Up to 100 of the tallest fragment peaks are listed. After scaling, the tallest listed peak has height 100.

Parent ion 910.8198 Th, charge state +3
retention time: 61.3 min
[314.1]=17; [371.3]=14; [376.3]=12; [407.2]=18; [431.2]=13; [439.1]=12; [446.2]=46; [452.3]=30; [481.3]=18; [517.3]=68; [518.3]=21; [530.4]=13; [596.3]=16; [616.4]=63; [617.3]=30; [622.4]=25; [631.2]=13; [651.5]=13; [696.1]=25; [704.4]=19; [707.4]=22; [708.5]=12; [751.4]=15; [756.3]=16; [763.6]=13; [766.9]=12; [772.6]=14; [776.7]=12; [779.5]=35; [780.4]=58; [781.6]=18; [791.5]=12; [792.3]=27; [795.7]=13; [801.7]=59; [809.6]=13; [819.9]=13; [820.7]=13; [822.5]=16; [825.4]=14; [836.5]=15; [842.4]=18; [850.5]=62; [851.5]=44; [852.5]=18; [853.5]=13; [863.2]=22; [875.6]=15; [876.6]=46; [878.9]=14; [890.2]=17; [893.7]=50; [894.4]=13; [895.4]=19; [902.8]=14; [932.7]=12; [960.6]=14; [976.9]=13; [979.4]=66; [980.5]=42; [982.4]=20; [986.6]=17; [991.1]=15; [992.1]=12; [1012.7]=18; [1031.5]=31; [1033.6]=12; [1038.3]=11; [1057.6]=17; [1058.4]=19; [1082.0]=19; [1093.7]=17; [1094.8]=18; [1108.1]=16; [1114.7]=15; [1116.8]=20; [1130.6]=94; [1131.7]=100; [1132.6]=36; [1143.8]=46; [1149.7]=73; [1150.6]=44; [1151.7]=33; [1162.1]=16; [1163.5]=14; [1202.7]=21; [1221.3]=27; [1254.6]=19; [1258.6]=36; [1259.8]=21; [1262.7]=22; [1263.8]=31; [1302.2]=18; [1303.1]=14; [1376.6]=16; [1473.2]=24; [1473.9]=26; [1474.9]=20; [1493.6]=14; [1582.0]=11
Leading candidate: KYDGNENPLVKPIIGIEAYVAPSSR (firm, 99%)
Chemical formula: C123H196N32O38
Calculated mass: 2729.4388 Da
Precursor mass error: -0.5 ppm
Intensity explained: 38%
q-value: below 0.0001
Annotation: b_10 (1130.6); y_11 (1149.7); y_5 (517.3); y_9 (979.4); y_6 (616.4); y_8 (850.5); y_4 (446.2); b_16 2+ (876.6); y_8 isotope (851.5); y_11 isotope (1150.6); y_9 isotope (980.5); b_11 (1258.6); y_7 (779.5); b_9 (1031.5); y_6 isotope (617.3); b_6 (707.4); y_12 (1262.7); y_5 isotope (518.3); b_3 (407.2); y_19 2+ (1012.7); b_15 2+ (819.9); b_14 2+ (791.5); b_6 isotope (708.5); b_14 (1582.0)

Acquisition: The analysed material came from Cutibacterium granulosum DSM 20700. Digested with trypsin. The fragmentation method was CID, and the measurements were made on Orbitrap Fusion Lumos. Expect fragment mass errors of up to 0.5 m/z.